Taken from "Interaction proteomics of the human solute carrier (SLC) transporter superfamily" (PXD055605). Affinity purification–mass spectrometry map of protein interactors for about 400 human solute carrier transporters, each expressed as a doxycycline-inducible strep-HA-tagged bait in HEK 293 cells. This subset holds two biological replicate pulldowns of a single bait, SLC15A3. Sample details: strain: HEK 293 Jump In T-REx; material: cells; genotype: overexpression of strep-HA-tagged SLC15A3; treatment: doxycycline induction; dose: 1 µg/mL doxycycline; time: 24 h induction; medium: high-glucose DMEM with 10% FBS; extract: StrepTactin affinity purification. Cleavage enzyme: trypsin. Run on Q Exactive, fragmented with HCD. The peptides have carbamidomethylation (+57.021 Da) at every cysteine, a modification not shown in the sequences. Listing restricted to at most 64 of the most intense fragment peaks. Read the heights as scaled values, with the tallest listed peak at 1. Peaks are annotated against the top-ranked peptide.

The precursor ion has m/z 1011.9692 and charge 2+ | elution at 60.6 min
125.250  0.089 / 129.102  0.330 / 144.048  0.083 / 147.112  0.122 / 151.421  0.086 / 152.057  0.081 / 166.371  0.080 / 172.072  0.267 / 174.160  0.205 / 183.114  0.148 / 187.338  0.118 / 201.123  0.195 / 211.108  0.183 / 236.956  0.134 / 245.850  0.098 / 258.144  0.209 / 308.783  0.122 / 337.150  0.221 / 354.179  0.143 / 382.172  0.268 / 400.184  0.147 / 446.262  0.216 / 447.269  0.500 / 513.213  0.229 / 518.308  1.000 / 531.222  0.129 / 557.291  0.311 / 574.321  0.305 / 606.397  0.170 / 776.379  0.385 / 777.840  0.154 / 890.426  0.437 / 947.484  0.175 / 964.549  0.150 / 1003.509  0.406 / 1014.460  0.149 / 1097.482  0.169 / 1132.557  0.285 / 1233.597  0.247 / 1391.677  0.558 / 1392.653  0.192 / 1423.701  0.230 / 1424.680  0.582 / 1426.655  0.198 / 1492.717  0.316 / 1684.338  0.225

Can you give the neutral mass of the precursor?
Using (m/z − 1.00728) × 2, the mass is 2021.924 Da.

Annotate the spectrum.
| m/z | ion |
|---|---|
| 147.112 | y_1+ +K |
| 446.262 | y_4+ +GLE |
| 574.321 | y_5+ +Q |
| 776.379 | y_7+ +SD |
| 890.426 | y_8+ +N |
| 1003.509 | y_9+ +I |
| 1132.557 | y_10+ +E |
| 1233.597 | y_11+ +T |
| 1391.677 | y_13+ +GT |
| 1492.717 | y_14+ +T |
| 400.184 | b_4+ |
| 531.222 | b_5+ +M |
| 129.102 | y_1-H2O+ |
| 557.291 | y_5-NH3+ |
| 211.108 | b_2-H2O+ |
| 382.172 | b_4-H2O+ |
| 513.213 | b_5-H2O+ |
| 201.123 | a_2+ |
| 258.144 | a_3+ |
| 172.072 | int. GN |

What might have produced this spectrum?
EVGNMTGTTEINSDQGLEK
Confidence: 99%

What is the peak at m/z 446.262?
m/z 446.262, ion y_4+, the last 4 residues (GLEK), charge 1+.

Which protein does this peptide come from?
YY1-associated protein 1 (YY1AP1, Q9H869), residues 397 to 415.

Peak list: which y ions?
y1, y4, y5, y7, y8, y9, y10, y11, y13 and y14.